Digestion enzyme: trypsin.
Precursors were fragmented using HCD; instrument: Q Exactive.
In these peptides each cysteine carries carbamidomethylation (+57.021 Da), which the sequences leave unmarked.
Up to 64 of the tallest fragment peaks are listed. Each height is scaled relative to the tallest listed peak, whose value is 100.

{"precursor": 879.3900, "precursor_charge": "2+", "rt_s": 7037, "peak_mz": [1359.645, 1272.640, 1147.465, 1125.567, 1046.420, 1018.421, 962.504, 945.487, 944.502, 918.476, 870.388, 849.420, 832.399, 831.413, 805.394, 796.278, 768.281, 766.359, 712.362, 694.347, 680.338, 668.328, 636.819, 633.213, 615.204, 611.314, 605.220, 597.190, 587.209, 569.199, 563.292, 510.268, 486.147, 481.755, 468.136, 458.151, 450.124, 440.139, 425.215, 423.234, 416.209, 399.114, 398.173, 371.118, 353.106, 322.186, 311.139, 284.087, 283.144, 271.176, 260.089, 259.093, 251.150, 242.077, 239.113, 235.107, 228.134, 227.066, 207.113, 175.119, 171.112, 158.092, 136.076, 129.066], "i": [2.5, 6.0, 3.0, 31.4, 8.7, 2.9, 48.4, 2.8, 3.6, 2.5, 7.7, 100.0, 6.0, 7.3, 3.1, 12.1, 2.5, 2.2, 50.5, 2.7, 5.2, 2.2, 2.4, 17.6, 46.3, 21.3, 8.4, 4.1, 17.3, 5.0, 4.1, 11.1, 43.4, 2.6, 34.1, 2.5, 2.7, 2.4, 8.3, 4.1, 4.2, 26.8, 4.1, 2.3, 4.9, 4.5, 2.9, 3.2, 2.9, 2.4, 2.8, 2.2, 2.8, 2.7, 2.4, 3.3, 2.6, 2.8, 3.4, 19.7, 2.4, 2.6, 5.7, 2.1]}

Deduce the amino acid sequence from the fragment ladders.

Precursor at m/z 879.3900 and 2+, hence neutral mass 1756.765 Da.

y series, read from the C-terminus, starting from water plus a proton (19.018):
y1 175.119: +156.101 = R
y2 322.186: +147.067 = F
y3 423.234: +101.048 = T
y4 510.268: +87.034 = S
y5 611.314: +101.046 = T
y6 712.362: +101.048 = T
y7 849.420: +137.058 = H
y8 962.504: +113.084 = L/I
y9 1125.567: +163.063 = Y
y10 1272.640: +147.073 = F
Gap from the last y ion to MH+: 485.13 = an unassigned stretch

b series read N-terminus first; origin at a proton (1.007):
b? 227.066: +226.059 = an unassigned stretch
b? 284.087: +57.021 = G
b? 399.114: +115.027 = D
b? 486.147: +87.033 = S
b? 633.213: +147.066 = F
b? 796.278: +163.065 = Y
b? 1046.420: +250.142 = possibly H + L/I
b? 1147.465: +101.045 = T

Result: [226.059]GDSFYLHTTSTFR, incomplete where a mass is shown. L stands for leucine or isoleucine, which have the same mass.

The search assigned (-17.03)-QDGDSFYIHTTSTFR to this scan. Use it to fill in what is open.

226.059: (-17.03)-QD, 226.059 by calculation
The peptide's calculated mass is 1756.769 Da.

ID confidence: very high, 99%
Peak identities:
- y1, 175.119
- y2, 322.186
- y3, 423.234
- y4, 510.268
- y5, 611.314
- y6, 712.362
- y7, 849.420
- y7++, 425.215
- y8, 962.504
- y8++, 481.755
- y9, 1125.567
- y9++, 563.292
- y10, 1272.640
- y10++, 636.819
- y11++, 680.338
- y13++, 766.359
- b2, 227.066
- b3, 284.087
- b4, 399.114
- b5, 486.147
- b6, 633.213
- b7, 796.278
- b9, 1046.420
- b10, 1147.465
- y1-NH3, 158.092
- y6-H2O, 694.347
- y7-H2O, 831.413
- y7-NH3, 832.399
- y7-H2O++, 416.209
- y8-H2O, 944.502
- y8-NH3, 945.487
- b5-H2O, 468.136
- b6-H2O, 615.204
- a4, 371.118
- a5, 458.151
- a6, 605.220
- a7, 768.281
- a9, 1018.421
- p-H2O++, 870.388
- int. SF-CO, 207.113
- int. SF, 235.107
- int. HT, 239.113
- int. GDS-H2O, 242.077
- int. IH, 251.150
- int. GDS, 260.089
- int. FY-CO, 283.144
- int. FY, 311.139
- int. SFY, 398.173
- imm Y, 136.076